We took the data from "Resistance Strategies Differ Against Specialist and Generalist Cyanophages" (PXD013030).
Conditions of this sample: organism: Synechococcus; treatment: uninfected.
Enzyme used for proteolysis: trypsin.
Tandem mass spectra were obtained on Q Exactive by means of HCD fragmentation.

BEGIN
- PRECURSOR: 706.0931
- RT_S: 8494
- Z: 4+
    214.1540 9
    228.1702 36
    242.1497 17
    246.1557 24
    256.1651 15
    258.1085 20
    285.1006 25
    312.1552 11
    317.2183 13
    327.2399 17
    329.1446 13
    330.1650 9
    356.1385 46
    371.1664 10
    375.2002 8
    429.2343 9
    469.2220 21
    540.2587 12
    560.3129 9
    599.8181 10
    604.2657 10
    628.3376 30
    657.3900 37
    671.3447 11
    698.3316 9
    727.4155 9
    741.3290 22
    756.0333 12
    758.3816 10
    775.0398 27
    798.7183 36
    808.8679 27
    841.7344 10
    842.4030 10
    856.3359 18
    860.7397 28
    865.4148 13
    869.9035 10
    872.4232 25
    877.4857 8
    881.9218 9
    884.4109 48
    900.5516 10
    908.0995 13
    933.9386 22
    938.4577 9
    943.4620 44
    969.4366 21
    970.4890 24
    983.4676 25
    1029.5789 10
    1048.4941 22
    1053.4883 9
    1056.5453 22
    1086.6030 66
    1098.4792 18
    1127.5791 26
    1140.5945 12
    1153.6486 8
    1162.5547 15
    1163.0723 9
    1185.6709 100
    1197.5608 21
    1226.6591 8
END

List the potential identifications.
* VAAGEAGGITQHIGAYQVEIDHNDEAR (prob. 99%)

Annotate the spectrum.
214.1540 is a3+, 242.1497 is b3+, 246.1557 is y2+, 258.1085 is int(AGE), 329.1446 is int(AAGE), 371.1664 is y6++, 375.2002 is y3+, 604.2657 is y5+, 741.3290 is y6+, 756.0333 is y20+++, 775.0398 is y21+++, 798.7183 is y22+++, 808.8679 is y14++, 841.7344 is y23+++, 860.7397 is y24+++, 865.4148 is y15++, 884.4109 is y25+++, 908.0995 is y26+++, 933.9386 is y16++, 938.4577 is b11-NH3+, 969.4366 is y8+, 1048.4941 is y18++, 1098.4792 is y9+
Another precursor seems to contribute: VKVGEEIEIVGIK (2+, m/z 706.92): 228.1702 is b2+, 317.2183 is y3+, 327.2399 is b3+, 1029.5789 is y9+, 1086.6030 is y10+, 1153.6486 is b11+, 1185.6709 is y11+